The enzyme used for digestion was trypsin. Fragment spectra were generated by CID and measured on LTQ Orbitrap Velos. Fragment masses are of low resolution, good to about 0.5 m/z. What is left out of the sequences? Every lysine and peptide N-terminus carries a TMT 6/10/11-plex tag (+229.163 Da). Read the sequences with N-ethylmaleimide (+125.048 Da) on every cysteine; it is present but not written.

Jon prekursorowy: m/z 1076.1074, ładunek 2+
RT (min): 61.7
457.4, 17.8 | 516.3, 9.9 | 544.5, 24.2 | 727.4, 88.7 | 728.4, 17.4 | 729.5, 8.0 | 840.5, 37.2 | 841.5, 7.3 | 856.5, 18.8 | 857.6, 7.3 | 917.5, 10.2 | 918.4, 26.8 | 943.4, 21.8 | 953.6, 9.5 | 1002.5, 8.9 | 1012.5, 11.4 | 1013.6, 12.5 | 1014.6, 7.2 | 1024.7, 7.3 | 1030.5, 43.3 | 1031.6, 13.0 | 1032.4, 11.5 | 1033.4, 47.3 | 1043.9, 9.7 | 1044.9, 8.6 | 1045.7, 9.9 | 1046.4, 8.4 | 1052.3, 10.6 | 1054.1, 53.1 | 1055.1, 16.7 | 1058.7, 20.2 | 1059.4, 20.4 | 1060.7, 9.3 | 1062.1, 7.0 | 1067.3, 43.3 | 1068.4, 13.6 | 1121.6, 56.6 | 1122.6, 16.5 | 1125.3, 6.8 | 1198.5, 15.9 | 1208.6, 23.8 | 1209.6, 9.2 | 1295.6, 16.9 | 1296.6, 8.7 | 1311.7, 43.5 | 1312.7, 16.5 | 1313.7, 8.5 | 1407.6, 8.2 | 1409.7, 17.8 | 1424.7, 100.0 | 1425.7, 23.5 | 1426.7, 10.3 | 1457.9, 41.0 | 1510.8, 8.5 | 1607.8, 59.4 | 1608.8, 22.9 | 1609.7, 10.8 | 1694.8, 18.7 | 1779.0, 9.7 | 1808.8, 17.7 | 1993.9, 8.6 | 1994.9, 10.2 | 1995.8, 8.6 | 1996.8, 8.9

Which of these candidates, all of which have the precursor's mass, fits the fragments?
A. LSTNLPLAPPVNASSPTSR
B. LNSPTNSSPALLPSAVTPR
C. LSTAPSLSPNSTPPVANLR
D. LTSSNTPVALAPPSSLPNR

It's B: LNSPTNSSPALLPSAVTPR. The b and y ions that match come to 3 for A, 21 for B, 2 for C and 2 for D.

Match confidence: 99%
Fragment assignments: b12 1424.7, y7 727.4, y16 1607.8, y11 1121.6, b11 1311.7, b8 1030.5, precursor-18(2+) 1067.3, y8 840.5, y12 1208.6, b12 iso1 1425.7, b7 943.4, b6 856.5, y17 1694.8, b2 457.4, y14 1409.7, y18 1808.8, y7 iso1 728.4, y13 1295.6, b11 iso1 1312.7, y11 iso1 1122.6, b10 1198.5, b8 iso1 1031.6, b8-17 1013.6, b8-18 1012.5, a3 516.3, b16 1779.0, y9 953.6, y12 iso1 1209.6, a8 1002.5, y13 iso1 1296.6, y15 1510.8, b12-17 1407.6, y8 iso1 841.5, b6 iso1 857.6, y10 1024.7, b8-17 iso1 1014.6